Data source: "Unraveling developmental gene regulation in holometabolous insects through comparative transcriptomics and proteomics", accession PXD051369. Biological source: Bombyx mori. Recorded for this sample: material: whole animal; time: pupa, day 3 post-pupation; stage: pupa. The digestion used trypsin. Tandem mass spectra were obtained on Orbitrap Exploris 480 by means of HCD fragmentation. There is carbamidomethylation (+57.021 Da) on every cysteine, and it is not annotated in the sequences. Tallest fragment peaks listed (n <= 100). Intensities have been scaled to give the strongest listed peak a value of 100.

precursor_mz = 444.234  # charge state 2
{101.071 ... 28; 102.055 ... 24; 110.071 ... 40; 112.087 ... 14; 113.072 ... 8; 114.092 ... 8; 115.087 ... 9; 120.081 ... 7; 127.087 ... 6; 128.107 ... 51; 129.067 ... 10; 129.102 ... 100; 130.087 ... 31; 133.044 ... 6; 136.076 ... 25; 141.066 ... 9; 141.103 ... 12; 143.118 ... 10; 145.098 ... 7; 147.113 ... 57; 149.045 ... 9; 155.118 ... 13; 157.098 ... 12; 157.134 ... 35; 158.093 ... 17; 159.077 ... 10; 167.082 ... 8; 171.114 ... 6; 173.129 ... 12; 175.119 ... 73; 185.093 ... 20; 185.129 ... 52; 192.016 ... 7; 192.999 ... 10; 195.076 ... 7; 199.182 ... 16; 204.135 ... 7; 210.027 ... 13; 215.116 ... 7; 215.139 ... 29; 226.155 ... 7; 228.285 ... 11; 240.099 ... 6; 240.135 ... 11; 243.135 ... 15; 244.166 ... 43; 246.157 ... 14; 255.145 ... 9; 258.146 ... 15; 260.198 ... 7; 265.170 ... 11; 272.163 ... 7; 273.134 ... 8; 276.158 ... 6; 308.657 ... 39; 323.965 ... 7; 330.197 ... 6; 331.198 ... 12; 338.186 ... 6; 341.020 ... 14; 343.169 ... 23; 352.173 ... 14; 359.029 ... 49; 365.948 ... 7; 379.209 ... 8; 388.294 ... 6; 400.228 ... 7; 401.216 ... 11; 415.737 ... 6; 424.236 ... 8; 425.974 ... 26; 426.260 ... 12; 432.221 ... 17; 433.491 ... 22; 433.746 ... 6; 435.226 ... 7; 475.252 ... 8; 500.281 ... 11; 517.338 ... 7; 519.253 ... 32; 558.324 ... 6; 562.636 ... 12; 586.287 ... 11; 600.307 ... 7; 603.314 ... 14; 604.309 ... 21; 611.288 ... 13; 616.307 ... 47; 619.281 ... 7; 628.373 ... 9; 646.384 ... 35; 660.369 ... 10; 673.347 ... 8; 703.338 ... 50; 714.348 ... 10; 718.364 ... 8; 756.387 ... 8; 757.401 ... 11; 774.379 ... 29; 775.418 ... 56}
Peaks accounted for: 102.055 is immonium E; 112.087 is immonium R-NH3; 157.134 is a2+; 158.093 is y1-NH3+; 175.119 is y1+; 185.129 is b2+; 244.166 is a3+; 246.157 is y2+; 272.163 is b3+; 308.657 is y6++; 343.169 is y7-H2O++; 352.173 is y7++; 432.221 is y4+; 435.226 is precursor-H2O++; 519.253 is y5+; 616.307 is y6+; 703.338 is y7+; 774.379 is y8+
Suggested sequence: IASPSGEAR
How sure: 0.99
Calculated mass: 886.4508 Da; Intensity explained: 31%; Backbone bonds with an ion: 7 of 8; Precursor neutral mass: 886.453 Da; Order not fixed by the main ion series: G6-E7